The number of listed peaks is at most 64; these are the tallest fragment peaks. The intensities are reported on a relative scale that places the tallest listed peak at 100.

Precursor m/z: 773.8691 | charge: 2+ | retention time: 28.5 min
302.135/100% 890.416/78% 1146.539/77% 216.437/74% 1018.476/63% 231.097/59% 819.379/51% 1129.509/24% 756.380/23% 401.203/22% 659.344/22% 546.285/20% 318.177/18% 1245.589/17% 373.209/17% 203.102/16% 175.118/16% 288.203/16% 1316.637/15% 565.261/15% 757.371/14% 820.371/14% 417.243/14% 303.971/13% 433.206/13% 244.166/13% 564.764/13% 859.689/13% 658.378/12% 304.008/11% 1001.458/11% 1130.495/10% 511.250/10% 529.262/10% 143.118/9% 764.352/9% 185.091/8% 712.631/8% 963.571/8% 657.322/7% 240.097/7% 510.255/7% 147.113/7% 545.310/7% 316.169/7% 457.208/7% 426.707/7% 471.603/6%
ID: TEAVQQAC(cam)NQELR [firm]
Mods: carbamidomethylation on C8
Chemical formula: C61H103N21O24S
Calculated monoisotopic mass: 1545.7206 Da
Precursor mass error: +2.0 ppm
Backbone bonds with an ion: 11 of 12
Protein match: DNA fragmentation factor subunit alpha (DFFA, Q0VC37)
Organism: Bos taurus
Fragment ions:
302.135/100% [b3] 890.416/78% [y7] 1146.539/77% [y9] 216.437/74% [n/a] 1018.476/63% [y8] 231.097/59% [b2] 819.379/51% [y6] 1129.509/24% [y9-17] 756.380/23% [n/a] 401.203/22% [b4] 659.344/22% [y5] 546.285/20% [n/a] 318.177/18% [n/a] 1245.589/17% [y10] 373.209/17% [a4] 203.102/16% [a2] 175.118/16% [y1] 288.203/16% [y2] 1316.637/15% [y11] 565.261/15% [y9-17^2] 757.371/14% [n/a] 820.371/14% [n/a] 417.243/14% [y3] 303.971/13% [n/a] 433.206/13% [n/a] 244.166/13% [n/a] 564.764/13% [y9-18^2] 859.689/13% [n/a] 658.378/12% [n/a] 304.008/11% [n/a] 1001.458/11% [y8-17] 1130.495/10% [b10] 511.250/10% [b5-18] 529.262/10% [b5] 143.118/9% [n/a] 764.352/9% [n/a] 185.091/8% [n/a] 712.631/8% [n/a] 963.571/8% [n/a] 657.322/7% [b6] 240.097/7% [n/a] 510.255/7% [n/a] 147.113/7% [n/a] 545.310/7% [y4] 316.169/7% [n/a] 457.208/7% [n/a] 426.707/7% [n/a] 471.603/6% [n/a]

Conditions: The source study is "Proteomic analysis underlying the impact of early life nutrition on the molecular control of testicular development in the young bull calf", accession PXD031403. Source organism: Bos taurus. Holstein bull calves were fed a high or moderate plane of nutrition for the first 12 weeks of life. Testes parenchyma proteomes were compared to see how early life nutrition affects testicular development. Sample conditions: material: testes parenchyma. Enzymatic digestion was performed using trypsin. Instrument: Q Exactive; fragmentation: HCD.